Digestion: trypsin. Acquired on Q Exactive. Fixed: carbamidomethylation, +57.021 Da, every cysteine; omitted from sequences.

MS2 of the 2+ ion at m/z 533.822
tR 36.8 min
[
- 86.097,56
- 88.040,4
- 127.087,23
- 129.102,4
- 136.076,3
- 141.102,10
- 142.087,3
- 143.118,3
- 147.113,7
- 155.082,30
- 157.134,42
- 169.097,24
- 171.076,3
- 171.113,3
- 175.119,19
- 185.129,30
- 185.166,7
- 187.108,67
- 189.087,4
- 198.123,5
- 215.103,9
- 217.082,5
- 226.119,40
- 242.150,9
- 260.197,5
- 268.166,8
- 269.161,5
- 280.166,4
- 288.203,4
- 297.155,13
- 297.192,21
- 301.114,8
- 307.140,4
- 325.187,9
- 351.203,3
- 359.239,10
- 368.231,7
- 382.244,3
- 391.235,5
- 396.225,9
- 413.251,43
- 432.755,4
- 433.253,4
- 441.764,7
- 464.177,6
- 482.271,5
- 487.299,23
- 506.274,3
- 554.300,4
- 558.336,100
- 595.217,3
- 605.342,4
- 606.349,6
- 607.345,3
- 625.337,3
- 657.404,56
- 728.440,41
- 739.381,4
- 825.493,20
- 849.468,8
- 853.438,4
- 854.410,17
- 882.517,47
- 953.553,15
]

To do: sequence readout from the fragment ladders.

The 2+ precursor at m/z 533.822 corresponds to a neutral mass of 1065.629 Da.

y ladder (C-terminus first), start = water + proton (19.018):
y1 175.119: +156.101 = R
y2 288.203: +113.084 = L/I
y3 359.239: +71.036 = A
y4 487.299: +128.060 = Q
y5 558.336: +71.037 = A
y6 657.404: +99.068 = V
y7 728.440: +71.036 = A
y8 825.493: +97.053 = P
y9 882.517: +57.024 = G
y10 953.553: +71.036 = A
Gap from the last y ion to MH+: 113.08 = L/I

b series, reading in from the N-terminus, initial value a proton (1.007):
b2 185.129: +184.122 = a mass that would fit A + L/I
b3 242.150: +57.021 = G

Result: LAGPAVAQALR, 1065.629 Da (calculated). Caveat: nothing in these steps tells L from I.

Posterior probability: 99%
Identified fragments: {"y1": 175.119, "y2": 288.203, "y3": 359.239, "y4": 487.299, "y5": 558.336, "y6": 657.404, "y7": 728.440, "y8": 825.493, "y8++": 413.251, "y9": 882.517, "y9++": 441.764, "y10": 953.553, "b2": 185.129, "b3": 242.150, "y9-NH3++": 433.253, "a2": 157.134, "int(GP-CO)": 127.087, "int(PA-CO)": 141.102, "int(AV-CO)": 143.118, "int(GP)": 155.082, "int(PA)": 169.097, "int(AV)": 171.113, "int(AGP)": 226.119, "int(PAV)": 268.166, "int(AGPA)": 297.155, "int(GPAV)": 325.187, "immonium L/I": 86.097}